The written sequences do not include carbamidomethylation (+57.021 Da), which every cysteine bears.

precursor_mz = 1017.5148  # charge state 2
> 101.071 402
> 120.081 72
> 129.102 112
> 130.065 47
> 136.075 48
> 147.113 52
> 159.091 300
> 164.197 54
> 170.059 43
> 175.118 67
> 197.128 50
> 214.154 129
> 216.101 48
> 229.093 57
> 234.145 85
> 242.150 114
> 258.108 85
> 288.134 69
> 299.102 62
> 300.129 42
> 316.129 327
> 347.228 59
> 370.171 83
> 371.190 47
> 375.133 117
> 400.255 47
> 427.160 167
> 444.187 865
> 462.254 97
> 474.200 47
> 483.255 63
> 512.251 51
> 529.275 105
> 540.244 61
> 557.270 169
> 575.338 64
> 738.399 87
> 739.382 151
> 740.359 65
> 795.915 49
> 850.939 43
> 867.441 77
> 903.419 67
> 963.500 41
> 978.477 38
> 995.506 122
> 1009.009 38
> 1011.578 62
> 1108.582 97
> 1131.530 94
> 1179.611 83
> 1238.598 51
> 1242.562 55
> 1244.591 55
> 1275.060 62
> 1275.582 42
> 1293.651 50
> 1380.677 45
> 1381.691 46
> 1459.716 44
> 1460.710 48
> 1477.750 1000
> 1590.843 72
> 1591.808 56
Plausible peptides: {"WEQLPSNAIQEYLDLSK": "99%"}
Chemical formula: C92H140N22O30; Monoisotopic mass: 2033.0106 Da; Bond coverage: 15 of 16; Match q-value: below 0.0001; Measured neutral mass: 2033.015 Da; Residues the ladder does not order: W1-E2
Peak annotations: y13 (1477.750), b3 (444.187), immonium Q (101.071), b2 (316.129), immonium W (159.091), b4 (557.270), b3-NH3 (427.160), y13^2+ (739.382), int(QL-CO) (214.154), y8 (995.506), int(QL) (242.150), y1-H2O (129.102), a4 (529.275), y4 (462.254), y9 (1108.582), y6 (738.399), y2 (234.145), int(EQ) (258.108), y10 (1179.611), int(PSNA) (370.171), y7 (867.441), y14 (1590.843), a2 (288.134), y5 (575.338), int(PSNAI) (483.255), b4-NH3 (540.244), y3 (347.228), y1 (147.113), y11 (1293.651), y14^2+ (795.915), immonium Y (136.075), y13-NH3 (1460.710), int(EQL) (371.190), y12 isotope (1381.691), y12 (1380.677), y13-H2O (1459.716), y15-H2O^2+ (850.939), precursor-NH3^2+ (1009.009), y8-NH3 (978.477)

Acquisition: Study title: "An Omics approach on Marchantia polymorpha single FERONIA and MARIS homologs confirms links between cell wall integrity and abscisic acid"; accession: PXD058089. The sample was taken from Marchantia polymorpha. Sample conditions: run type: fraction series; material: thallus with rhizoids; pooled conditions: Tak-1, Tak-2, Mpfer-1, Mpmri-1; extract: strong cation exchange fractionation; fraction: SCX fraction 8. The protein sample was treated with trypsin for digestion. Recorded with HCD fragmentation (instrument: Q Exactive Plus).